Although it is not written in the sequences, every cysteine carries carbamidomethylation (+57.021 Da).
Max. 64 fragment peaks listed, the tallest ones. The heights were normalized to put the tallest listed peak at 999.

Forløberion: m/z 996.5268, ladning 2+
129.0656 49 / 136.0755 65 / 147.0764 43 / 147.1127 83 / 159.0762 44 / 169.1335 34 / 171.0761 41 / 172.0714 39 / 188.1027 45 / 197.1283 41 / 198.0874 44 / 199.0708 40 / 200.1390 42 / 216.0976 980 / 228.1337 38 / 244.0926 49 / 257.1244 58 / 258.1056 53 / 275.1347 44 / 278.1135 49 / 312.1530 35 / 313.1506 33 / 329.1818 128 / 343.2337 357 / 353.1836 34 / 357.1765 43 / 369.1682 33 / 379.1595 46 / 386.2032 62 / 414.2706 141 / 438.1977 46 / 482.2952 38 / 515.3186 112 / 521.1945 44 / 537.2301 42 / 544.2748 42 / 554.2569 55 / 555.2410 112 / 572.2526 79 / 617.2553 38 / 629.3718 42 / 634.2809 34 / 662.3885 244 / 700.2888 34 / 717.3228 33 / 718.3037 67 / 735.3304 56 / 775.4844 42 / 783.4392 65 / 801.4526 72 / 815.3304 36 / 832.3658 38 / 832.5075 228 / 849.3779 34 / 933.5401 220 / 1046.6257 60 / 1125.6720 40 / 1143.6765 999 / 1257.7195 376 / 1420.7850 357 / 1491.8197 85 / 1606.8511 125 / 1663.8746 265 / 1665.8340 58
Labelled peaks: 136.0755 is imm Y | 147.1127 is y1 | 159.0762 is TG internal | 169.1335 is PV-CO internal | 188.1027 is a2 | 197.1283 is PV internal | 198.0874 is b2-H2O | 199.0708 is b2-NH3 | 200.1390 is NI-CO internal | 216.0976 is b2 | 228.1337 is NI internal | 244.0926 is GN[+0.9840]A internal | 278.1135 is YN internal | 312.1530 is b3-NH3 | 329.1818 is b3 | 343.2337 is y3 | 357.1765 is IGN[+0.9840]A internal | 386.2032 is b4 | 414.2706 is y4 | 482.2952 is PLTGI internal | 515.3186 is y5 | 554.2569 is b6-H2O | 555.2410 is b6-NH3 | 662.3885 is y6 | 717.3228 is b7-H2O | 718.3037 is b7-NH3 | 735.3304 is b7 | 849.3779 is b8 | 933.5401 is y9 | 1046.6257 is y10 | 1125.6720 is y11-H2O | 1143.6765 is y11 | 1257.7195 is y12 | 1420.7850 is y13 | 1491.8197 is y14 | 1606.8511 is y15 | 1663.8746 is y16
Best match: TNIGN[+0.9840]AYNPLTGIFTAPVK (99%)
Modified residues: deamidation on N5
Chemical formula: C91H142N22O28
Monoisotopic mass: 1991.0364 Da
Mass error: +1.3 ppm
Intensity explained: 80%
Backbone bonds with an ion: 14 of 18
Source protein: C1q domain-containing protein (LOC127368403, A0A8C4E9R9)
Protein's organism: Dicentrarchus labrax
Measured neutral mass: 1991.039 Da
Order not fixed by the main ion series: T1-N2, T11-I13, P17-V18

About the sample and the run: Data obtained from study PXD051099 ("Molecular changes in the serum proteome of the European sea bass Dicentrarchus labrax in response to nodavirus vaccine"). The sample analysed here came from Dicentrarchus labrax. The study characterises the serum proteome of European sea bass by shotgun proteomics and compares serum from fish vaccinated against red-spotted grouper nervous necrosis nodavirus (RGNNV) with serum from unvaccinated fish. Serum proteins run briefly into SDS-PAGE, excised as a single band, trypsin digested; peptides separated by reverse-phase nanoLC (Vanquish Neo) and analysed label-free on an Orbitrap Exploris 480. The proteins were cleaved with trypsin. Data were collected on Orbitrap Exploris 480.